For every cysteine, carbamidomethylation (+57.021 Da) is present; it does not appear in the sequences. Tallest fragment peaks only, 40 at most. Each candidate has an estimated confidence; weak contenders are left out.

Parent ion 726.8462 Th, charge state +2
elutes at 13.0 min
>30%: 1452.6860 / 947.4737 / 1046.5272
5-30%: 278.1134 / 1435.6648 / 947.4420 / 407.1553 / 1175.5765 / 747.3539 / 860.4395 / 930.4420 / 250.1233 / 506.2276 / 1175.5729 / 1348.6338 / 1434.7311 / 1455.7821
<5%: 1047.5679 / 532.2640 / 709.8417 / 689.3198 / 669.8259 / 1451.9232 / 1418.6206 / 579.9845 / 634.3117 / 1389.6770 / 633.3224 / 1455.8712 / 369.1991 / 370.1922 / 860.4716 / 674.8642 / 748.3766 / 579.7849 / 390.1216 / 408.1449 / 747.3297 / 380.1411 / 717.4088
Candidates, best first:
1. NYEVSLNTYHGR | 99%
Molecular formula: C63H93N19O21
Precursor mass error: -1.0 ppm
Intensity explained: 71%
Measured neutral mass: 1451.678 Da
Order taken from the database: N7-T8, H10-R12
Fragment assignments: 250.1233 (a2), 278.1134 (b2), 369.1991 (y3), 407.1553 (b3), 506.2276 (b4), 532.2640 (y4), 579.7849 (y10-NH3++), 669.8259 (y11++), 689.3198 (b6-NH3), 747.3539 (y6), 860.4395 (y7), 930.4420 (y8-NH3), 947.4737 (y8), 1046.5272 (y9), 1175.5765 (y10), 1452.6860 (p)

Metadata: Proteolysis was carried out with trypsin. Acquisition: CID on autoflex.